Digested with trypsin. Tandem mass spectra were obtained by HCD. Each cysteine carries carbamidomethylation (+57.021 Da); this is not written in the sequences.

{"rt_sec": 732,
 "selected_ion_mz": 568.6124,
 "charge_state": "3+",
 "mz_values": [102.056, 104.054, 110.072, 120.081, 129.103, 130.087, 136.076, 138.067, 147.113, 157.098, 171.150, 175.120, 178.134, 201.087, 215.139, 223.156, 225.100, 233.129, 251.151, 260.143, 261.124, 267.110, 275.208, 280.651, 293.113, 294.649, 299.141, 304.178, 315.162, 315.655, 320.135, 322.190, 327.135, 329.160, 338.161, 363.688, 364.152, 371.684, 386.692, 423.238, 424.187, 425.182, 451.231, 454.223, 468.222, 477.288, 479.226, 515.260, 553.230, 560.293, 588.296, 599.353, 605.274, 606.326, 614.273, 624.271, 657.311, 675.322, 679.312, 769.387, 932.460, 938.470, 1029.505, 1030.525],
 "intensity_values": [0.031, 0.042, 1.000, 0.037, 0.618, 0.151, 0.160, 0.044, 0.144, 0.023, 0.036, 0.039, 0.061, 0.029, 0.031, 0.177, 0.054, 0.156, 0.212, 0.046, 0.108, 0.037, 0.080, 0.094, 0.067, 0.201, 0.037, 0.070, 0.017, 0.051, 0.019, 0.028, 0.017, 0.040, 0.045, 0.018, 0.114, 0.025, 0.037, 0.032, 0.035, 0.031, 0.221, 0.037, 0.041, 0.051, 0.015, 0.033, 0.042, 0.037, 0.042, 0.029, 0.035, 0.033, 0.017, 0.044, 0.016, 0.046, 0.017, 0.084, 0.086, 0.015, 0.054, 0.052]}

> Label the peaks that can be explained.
{"110.072": "H immonium", "129.103": "y1-H2O", "451.231": "b4", "251.151": "b2", "294.649": "b5(2+)", "223.156": "a2", "136.076": "Y immonium", "233.129": "internal-PY-CO", "130.087": "y1-NH3", "147.113": "y1", "364.152": "internal-YEA", "261.124": "internal-PY", "932.460": "y7", "769.387": "y6", "275.208": "y2", "304.178": "b3-H2O", "293.113": "internal-YE", "225.100": "internal-HS", "1029.505": "y8", "477.288": "y4", "260.143": "internal-MK", "675.322": "b6", "338.161": "b6(2+)", "624.271": "internal-PYYEA", "104.054": "M immonium", "553.230": "internal-PYYE", "588.296": "b5", "468.222": "b8(2+)", "329.160": "b6-H2O(2+)", "386.692": "b7(2+)", "560.293": "a5", "267.110": "internal-EH", "299.141": "internal-YY-CO", "424.187": "internal-PYY", "605.274": "b10-H2O(2+)", "515.260": "y8(2+)", "606.326": "y5", "423.238": "a4", "425.182": "internal-AEHS", "102.056": "E immonium", "201.087": "internal-AE", "322.190": "b3", "327.135": "internal-YY", "614.273": "b10(2+)", "657.311": "b6-H2O"}

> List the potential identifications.
HLAEHSPYYEAMKK - 99%

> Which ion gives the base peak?
At m/z 110.072: H immonium, corresponding to the immonium ion of histidine.

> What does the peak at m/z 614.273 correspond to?
For m/z 614.273, the assignment is b10(2+): the first 10 residues (HLAEHSPYYE), charge 2+.

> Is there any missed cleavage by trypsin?
missed=1; after K13.